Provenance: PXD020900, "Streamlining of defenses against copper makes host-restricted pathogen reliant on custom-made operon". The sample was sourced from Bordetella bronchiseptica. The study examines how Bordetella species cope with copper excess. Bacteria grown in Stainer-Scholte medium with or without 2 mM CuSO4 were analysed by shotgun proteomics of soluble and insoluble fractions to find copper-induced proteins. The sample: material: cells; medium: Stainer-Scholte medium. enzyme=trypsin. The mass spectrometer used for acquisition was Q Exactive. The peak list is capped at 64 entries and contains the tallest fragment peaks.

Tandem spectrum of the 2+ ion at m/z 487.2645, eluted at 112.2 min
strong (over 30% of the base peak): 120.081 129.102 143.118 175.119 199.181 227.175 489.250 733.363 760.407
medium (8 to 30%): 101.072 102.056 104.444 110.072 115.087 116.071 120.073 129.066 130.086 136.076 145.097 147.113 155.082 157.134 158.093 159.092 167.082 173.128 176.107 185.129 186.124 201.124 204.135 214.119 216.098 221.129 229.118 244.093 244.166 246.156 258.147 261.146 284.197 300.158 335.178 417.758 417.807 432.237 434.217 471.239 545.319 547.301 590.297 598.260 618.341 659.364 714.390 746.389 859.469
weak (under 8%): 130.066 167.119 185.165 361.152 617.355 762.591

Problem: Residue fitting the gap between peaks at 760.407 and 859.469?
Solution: Difference 99.062, in line with valine (V) (residue mass 99.068).

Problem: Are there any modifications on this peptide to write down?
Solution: The answer is no.

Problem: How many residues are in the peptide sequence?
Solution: It has 9 residues.

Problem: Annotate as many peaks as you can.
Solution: 175.119 (y1); 246.156 (y2); 432.237 (y3); 545.319 (y4); 659.364 (y5); 760.407 (y6); 859.469 (y7); 214.119 (b3); 158.093 (y1-NH3); 186.124 (a3); 258.147 (internal GVT); 159.092 (immonium W)

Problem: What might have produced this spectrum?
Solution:
1) GGVTNLWAR 0.99
Further peaks fit a co-eluting peptide: ILGVTPGMGK, charge 2, m/z 486.78; its peaks: 147.113 (y1); 204.135 (y2); 227.175 (b2); 284.197 (b3); 335.178 (y3); 489.250 (y5); 590.297 (y6); 746.389 (y8)